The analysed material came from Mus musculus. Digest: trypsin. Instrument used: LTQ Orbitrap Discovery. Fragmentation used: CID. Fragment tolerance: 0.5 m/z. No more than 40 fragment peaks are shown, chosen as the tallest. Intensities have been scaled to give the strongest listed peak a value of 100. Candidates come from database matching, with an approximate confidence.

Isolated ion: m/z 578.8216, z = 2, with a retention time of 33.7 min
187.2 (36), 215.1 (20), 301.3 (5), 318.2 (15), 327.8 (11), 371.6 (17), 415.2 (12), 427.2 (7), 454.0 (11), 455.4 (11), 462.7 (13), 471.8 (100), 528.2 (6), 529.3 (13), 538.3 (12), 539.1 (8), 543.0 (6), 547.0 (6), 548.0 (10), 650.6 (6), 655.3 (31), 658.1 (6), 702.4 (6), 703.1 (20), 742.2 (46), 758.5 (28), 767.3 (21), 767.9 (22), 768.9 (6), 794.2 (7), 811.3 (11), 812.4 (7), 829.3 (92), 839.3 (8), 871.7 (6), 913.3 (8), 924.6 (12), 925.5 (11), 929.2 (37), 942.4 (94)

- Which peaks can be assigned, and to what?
  318.2 [y3+ +NGK]; 655.3 [y6+ +VTH]; 742.2 [y7+ +S]; 371.6 [y7++]; 829.3 [y8+ +S]; 942.4 [y9+ +L]; 471.8 [y9++]; 528.2 [y10++ +I]; 215.1 [b2+ +TI]; 415.2 [b4+ +LS]; 702.4 [b7+ +SVT]; 839.3 [b8+ +H]; 811.3 [y8-H2O+]; 462.7 [y9-H2O++]; 187.2 [a2+]

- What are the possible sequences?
  TILSSVTHNGK (confident, 99%)

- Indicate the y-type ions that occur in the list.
  y3, y6, y7, y8, y9 and y10.

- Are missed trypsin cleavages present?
  Missed cleavages: none.

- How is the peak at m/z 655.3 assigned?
  m/z 655.3 is assigned as y6+, that is, the last 6 residues (VTHNGK), charge 1+.

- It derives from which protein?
  Ryanodine receptor 1 (Ryr1, E9PZQ0), residues 4823 to 4833; the same sequence is also encoded elsewhere (other genes: 2).